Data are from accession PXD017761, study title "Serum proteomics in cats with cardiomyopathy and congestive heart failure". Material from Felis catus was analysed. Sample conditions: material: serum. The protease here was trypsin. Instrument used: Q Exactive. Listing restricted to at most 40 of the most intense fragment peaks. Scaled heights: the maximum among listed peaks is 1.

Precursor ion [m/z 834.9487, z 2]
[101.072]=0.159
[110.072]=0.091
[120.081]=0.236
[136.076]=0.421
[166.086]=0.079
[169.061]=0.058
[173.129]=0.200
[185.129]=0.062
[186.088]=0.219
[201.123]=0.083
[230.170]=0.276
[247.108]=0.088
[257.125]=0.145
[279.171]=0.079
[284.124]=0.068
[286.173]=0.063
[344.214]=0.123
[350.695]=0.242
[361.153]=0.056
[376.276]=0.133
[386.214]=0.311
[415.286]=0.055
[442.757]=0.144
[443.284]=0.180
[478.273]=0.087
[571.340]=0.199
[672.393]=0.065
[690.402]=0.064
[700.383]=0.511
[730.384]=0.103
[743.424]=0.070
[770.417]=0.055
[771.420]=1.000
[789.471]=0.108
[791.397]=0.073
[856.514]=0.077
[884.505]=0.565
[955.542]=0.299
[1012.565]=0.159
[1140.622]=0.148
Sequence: (tmt)-NVQEAIAGQYSLF
Certainty: confident, 99%
Mods: a TMT 6/10/11-plex tag on the N-terminus
Cleavages seen: 11 of 12
Protein: Inter-alpha-trypsin inhibitor heavy chain 4 (ITIH4, A0ABI7XZM6)
Protein's organism: Felis catus
Residues the ladder does not order: Y10-S11
Ions assigned:
- imm(Q), 101.072
- imm(F), 120.081
- imm(Y), 136.076
- y1+, 166.086
- internal SL-CO, 173.129
- internal AI, 185.129
- internal GQ, 186.088
- internal SL, 201.123
- whole tag, 230.170
- internal AGQ, 257.125
- y2+, 279.171
- b1+, 344.214
- a2+, 415.286
- b2+, 443.284
- b3+, 571.340
- a4+, 672.393
- b4+, 700.383
- a5+, 743.424
- b5+, 771.420
- a6+, 856.514
- b6+, 884.505
- b7+, 955.542
- b8+, 1012.565
- b9+, 1140.622